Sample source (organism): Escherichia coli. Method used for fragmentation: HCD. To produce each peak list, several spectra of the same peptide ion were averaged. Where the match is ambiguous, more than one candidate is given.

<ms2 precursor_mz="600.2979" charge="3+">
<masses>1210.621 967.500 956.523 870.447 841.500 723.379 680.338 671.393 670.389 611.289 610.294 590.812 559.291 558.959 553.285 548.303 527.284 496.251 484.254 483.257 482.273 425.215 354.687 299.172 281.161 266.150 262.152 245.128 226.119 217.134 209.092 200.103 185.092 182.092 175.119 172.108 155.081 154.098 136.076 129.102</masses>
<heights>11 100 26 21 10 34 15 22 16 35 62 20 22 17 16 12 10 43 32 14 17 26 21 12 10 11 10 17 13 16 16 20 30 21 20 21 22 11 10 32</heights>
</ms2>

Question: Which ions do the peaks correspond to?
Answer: {"y1 +R": 175.119, "y2 +S": 262.152, "y3 +Y": 425.215, "y4 +A": 496.251, "y5 +N": 610.294, "y6 +L": 723.379, "y7 +F": 870.447, "y8 +P": 967.500, "y8^2": 484.254, "y9^2 +K": 548.303, "y10 +D": 1210.621, "b2 +QA": 200.103, "b3 +V": 299.172, "b2-H2O": 182.092, "b3-H2O": 281.161, "a2": 172.108, "internal-PF-CO": 217.134, "internal-PF": 245.128, "imm. Y": 136.076, "y5 isotope": 611.289}

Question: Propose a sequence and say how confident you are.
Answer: QAVT[Acetyl]M[Oxidation]DKPFLNAYSR
Confidence: 99%

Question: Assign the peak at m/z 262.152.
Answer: The annotation at m/z 262.152 is y2, which stands for the last 2 residues (SR), charge 1+.